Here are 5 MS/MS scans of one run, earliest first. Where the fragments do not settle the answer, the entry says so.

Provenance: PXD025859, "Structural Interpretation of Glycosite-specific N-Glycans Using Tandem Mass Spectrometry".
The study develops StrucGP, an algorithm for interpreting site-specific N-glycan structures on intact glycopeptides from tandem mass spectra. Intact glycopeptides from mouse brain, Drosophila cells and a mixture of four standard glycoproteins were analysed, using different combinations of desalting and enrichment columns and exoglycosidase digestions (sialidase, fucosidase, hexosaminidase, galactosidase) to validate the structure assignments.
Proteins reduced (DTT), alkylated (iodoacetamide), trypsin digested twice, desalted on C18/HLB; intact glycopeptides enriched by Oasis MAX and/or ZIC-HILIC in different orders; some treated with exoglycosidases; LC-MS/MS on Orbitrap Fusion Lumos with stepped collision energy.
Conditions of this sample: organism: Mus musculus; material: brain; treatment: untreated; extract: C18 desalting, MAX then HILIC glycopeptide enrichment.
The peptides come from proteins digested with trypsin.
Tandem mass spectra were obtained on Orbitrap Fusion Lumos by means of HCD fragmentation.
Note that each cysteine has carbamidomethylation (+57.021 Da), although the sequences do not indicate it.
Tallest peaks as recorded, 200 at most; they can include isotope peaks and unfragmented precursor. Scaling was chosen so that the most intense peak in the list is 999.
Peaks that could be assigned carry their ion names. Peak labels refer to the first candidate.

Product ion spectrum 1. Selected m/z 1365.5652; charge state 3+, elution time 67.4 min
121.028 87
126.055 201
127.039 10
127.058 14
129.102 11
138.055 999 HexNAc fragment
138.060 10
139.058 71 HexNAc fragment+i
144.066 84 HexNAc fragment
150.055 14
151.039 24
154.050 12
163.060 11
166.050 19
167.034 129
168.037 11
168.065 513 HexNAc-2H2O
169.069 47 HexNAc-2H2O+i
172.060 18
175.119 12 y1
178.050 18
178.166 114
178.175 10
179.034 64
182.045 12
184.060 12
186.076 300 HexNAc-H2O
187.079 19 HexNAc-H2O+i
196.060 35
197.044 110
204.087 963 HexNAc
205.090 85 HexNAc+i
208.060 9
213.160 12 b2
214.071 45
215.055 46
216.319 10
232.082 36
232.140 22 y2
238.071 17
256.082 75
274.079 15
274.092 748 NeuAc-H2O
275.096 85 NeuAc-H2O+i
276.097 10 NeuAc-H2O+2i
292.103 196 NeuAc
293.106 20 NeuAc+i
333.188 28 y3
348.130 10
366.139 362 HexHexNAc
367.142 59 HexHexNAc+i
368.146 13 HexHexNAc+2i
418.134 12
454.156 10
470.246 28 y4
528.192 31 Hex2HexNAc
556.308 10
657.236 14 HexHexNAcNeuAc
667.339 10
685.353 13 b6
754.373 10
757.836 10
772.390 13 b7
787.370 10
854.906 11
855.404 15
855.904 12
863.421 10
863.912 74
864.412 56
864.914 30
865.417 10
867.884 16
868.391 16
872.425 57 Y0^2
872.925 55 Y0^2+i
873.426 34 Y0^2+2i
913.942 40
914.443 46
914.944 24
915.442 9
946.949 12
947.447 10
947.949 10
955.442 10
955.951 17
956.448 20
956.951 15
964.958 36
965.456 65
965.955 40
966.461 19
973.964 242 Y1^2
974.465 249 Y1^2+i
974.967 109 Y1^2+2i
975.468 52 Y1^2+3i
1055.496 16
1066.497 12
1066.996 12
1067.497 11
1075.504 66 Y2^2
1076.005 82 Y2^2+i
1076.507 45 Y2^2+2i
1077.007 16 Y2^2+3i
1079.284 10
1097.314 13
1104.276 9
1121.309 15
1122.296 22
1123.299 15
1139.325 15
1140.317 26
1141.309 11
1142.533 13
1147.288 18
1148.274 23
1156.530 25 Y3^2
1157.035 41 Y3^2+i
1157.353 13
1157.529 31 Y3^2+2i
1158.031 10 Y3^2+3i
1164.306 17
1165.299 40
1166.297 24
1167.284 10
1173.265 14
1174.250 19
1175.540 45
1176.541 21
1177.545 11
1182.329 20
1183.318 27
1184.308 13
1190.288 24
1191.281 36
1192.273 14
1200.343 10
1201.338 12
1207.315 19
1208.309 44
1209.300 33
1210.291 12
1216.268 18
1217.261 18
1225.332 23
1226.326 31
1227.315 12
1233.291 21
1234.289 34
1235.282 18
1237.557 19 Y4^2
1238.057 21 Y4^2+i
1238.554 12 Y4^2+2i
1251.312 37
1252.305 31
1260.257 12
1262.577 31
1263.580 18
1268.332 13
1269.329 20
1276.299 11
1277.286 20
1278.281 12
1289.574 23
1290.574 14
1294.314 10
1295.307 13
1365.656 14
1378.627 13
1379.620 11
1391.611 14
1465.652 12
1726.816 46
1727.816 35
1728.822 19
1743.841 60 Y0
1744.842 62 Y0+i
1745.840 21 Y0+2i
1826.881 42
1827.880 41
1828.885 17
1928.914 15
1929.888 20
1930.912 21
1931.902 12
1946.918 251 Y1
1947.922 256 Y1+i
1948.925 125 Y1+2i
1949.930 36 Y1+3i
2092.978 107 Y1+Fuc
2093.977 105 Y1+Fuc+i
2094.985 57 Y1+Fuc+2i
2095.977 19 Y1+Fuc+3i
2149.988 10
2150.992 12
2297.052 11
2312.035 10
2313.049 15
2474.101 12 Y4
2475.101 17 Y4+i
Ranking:
1. VLTNQESPYQN[Glycan:HexNAc4Hex5Fuc1NeuAc2]HTGR (fairly confident, 90%)
Formula: C163H260N30O91 | Monoisotopic mass: 4093.6640 Da | Bonds covered: 7 of 14 | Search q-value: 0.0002 | Species: Mus musculus | Measured neutral mass: 4093.674 Da

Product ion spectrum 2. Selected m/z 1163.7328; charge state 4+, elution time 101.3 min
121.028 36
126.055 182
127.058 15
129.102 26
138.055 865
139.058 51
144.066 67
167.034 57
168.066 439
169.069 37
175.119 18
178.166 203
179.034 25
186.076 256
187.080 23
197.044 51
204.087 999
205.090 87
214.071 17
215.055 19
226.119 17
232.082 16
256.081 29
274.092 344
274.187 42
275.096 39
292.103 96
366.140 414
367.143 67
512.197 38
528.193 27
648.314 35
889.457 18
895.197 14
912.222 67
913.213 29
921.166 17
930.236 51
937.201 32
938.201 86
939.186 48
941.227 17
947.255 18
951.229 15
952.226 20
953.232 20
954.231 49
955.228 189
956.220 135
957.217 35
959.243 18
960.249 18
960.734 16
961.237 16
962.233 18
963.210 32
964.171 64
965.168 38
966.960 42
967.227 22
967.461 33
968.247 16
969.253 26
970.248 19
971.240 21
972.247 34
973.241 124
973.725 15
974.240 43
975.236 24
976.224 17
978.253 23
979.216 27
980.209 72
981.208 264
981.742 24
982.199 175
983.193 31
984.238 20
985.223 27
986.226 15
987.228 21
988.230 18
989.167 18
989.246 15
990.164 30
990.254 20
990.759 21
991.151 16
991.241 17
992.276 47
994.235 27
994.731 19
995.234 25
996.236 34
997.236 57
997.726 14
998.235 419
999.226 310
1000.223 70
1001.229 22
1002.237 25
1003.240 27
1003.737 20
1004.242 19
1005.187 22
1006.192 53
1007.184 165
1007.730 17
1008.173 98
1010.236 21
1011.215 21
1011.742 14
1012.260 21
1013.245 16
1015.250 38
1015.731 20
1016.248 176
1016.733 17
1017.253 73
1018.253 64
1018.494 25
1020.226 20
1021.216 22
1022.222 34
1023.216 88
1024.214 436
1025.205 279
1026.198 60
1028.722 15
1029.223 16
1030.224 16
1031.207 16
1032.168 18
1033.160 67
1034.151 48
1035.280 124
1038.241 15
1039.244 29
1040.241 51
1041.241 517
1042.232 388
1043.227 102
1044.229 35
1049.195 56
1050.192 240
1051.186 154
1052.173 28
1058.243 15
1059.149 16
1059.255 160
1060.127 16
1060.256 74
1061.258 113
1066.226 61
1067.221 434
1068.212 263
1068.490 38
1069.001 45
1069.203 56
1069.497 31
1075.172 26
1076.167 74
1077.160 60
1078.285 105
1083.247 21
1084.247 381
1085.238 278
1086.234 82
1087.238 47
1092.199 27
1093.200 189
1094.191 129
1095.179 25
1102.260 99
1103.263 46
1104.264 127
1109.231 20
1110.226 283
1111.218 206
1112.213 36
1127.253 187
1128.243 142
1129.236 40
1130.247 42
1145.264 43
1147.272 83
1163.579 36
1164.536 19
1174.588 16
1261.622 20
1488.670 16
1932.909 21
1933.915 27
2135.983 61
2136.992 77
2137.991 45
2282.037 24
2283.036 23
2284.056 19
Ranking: no peptide assigned
Measured neutral mass: 4650.902 Da

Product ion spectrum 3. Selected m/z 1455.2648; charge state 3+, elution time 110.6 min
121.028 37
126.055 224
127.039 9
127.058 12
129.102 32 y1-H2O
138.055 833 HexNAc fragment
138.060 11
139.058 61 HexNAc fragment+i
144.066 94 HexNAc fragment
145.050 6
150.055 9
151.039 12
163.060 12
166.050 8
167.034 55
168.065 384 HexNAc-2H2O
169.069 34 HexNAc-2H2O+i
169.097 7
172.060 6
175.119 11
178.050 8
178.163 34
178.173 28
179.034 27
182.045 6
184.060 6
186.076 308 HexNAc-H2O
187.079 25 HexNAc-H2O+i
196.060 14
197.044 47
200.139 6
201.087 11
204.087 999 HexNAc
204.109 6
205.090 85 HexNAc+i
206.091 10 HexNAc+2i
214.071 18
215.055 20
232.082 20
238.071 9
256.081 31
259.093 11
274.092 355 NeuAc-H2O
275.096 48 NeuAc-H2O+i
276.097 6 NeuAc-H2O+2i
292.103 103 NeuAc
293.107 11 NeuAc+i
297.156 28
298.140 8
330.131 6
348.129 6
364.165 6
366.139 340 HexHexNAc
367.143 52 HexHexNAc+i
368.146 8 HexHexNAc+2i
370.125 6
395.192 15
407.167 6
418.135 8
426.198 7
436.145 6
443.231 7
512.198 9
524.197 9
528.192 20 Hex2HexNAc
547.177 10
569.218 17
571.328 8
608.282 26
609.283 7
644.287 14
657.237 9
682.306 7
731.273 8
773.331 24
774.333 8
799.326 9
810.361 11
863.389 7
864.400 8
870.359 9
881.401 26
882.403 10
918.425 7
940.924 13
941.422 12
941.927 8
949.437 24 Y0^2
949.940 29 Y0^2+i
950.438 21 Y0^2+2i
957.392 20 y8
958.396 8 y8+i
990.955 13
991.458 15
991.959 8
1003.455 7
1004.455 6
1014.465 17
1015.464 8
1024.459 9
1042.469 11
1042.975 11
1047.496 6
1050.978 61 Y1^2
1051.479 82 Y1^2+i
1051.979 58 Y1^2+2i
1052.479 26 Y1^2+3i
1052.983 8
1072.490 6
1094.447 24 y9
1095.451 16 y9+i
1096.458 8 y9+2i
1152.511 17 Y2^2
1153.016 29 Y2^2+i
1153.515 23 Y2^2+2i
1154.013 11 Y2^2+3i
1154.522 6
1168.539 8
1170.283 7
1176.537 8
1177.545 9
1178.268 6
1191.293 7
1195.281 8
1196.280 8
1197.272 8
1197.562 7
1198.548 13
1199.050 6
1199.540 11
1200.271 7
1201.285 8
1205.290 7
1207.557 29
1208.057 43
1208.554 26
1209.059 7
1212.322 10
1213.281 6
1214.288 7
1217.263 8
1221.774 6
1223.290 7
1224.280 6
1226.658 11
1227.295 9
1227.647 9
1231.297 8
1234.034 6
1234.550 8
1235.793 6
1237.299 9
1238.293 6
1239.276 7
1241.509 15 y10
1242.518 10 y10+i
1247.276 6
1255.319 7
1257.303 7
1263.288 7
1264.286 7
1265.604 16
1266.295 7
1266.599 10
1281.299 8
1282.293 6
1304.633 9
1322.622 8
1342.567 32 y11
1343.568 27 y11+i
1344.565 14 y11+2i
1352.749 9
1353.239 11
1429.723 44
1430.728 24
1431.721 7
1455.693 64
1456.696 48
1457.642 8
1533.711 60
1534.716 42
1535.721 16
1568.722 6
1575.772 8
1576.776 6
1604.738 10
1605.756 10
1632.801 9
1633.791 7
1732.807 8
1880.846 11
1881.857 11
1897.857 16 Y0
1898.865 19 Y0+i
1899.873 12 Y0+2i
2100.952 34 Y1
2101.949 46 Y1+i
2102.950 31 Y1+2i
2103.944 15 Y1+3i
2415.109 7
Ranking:
1. GNGTLITFHSAFQCCGK, glycosylated (about 2466 Da of glycan, composition uncertain) (fairly confident, 90%)
Measured neutral mass: 4362.773 Da

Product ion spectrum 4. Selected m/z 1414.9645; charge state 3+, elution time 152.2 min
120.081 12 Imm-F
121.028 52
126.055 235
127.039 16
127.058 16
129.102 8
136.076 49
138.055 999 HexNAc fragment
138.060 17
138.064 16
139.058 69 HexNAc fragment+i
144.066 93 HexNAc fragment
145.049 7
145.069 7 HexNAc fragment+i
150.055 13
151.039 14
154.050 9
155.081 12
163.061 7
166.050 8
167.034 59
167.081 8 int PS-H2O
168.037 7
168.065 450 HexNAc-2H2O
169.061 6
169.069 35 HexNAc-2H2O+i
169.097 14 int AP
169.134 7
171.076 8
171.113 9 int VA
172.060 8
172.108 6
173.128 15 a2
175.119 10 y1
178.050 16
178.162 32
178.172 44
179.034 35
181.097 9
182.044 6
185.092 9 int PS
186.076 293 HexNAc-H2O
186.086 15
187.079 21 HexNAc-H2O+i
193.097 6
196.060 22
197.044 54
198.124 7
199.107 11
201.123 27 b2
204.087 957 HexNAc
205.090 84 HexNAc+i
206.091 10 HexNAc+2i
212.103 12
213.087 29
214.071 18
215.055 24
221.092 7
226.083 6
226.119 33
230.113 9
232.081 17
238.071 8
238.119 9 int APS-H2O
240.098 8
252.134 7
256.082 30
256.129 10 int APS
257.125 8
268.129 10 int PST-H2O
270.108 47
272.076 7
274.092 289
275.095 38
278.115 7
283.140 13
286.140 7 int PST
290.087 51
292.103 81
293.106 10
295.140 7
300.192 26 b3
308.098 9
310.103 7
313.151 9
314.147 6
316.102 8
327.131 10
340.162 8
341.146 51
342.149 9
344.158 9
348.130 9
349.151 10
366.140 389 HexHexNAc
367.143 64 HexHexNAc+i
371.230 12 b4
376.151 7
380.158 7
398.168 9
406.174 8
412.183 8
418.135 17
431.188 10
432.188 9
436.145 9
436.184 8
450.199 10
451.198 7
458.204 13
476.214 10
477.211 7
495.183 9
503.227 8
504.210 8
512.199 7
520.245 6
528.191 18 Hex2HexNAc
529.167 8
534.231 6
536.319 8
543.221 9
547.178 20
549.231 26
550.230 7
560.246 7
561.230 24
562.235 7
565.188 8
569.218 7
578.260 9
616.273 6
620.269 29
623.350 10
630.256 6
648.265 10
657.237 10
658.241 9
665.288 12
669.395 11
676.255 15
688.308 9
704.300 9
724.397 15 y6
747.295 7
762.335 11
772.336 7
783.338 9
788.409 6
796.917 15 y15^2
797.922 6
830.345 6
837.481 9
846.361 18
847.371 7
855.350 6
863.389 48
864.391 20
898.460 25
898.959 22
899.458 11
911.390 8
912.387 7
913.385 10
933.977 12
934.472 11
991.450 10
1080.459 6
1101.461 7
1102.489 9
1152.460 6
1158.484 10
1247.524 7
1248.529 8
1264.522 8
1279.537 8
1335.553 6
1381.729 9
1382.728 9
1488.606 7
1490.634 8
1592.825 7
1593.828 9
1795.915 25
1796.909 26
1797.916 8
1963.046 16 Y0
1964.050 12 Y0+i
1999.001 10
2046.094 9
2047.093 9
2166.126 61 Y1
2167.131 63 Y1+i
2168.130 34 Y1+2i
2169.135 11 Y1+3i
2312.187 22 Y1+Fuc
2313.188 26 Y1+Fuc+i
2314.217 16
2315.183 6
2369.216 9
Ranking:
1. TVVAPSTEGGLNLTSTFLR, glycosylated (about 2280 Da of glycan, composition uncertain) (fairly confident, 90%)
Measured neutral mass: 4241.872 Da

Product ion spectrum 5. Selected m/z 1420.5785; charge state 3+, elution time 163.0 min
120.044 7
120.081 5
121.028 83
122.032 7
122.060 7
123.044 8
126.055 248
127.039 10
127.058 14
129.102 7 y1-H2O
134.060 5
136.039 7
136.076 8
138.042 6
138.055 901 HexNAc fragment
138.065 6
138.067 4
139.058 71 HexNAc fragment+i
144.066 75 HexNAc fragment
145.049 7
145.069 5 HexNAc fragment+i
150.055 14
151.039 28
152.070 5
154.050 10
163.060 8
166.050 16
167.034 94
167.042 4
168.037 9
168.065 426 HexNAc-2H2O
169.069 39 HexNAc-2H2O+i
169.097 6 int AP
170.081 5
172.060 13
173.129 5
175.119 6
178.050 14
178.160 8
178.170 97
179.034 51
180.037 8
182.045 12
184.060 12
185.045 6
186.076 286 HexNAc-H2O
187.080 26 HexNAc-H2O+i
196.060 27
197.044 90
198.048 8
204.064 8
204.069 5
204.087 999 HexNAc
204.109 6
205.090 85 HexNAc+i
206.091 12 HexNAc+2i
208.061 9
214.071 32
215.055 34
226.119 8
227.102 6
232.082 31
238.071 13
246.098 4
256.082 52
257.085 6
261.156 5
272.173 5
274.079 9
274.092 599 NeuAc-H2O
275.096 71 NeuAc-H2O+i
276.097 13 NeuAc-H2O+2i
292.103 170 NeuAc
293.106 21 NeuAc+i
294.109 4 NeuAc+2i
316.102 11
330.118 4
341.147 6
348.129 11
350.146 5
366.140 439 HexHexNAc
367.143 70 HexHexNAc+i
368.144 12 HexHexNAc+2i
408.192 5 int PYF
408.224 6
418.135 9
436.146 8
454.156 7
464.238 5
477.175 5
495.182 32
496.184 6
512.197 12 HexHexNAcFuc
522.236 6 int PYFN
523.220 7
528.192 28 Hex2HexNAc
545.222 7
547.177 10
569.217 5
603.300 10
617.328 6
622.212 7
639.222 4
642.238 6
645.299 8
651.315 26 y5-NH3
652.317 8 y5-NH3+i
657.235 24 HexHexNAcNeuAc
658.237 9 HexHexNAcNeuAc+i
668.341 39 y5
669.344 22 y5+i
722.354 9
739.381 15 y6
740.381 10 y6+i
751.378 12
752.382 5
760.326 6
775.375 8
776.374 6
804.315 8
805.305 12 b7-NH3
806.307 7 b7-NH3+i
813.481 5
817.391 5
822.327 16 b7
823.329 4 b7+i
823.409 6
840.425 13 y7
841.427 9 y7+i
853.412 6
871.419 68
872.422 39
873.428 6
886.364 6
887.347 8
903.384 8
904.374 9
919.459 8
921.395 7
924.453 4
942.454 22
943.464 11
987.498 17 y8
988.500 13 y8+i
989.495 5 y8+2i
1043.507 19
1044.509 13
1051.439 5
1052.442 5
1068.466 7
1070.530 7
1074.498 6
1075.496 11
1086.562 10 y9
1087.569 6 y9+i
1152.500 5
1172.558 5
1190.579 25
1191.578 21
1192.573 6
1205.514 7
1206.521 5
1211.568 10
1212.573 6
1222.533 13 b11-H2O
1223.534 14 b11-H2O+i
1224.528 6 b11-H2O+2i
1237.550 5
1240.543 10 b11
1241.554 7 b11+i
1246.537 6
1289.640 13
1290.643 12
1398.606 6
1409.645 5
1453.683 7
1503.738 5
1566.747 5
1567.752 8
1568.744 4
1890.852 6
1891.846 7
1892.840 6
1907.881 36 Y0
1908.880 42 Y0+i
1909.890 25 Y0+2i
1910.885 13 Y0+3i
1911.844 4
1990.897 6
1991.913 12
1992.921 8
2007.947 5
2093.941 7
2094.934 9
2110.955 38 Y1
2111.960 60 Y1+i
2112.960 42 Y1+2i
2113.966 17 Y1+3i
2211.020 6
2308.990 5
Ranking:
1. SLDNDNYVFTAPYFN[Glycan:HexNAc4Hex5Fuc1NeuAc2]K selected as M+1 (fairly confident, 90%)
Formula: C178H268N26O93 | Monoisotopic mass: 4257.7041 Da | Bonds covered: 5 of 15 | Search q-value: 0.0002 | Measured neutral mass: 4258.714 Da (M+1 peak)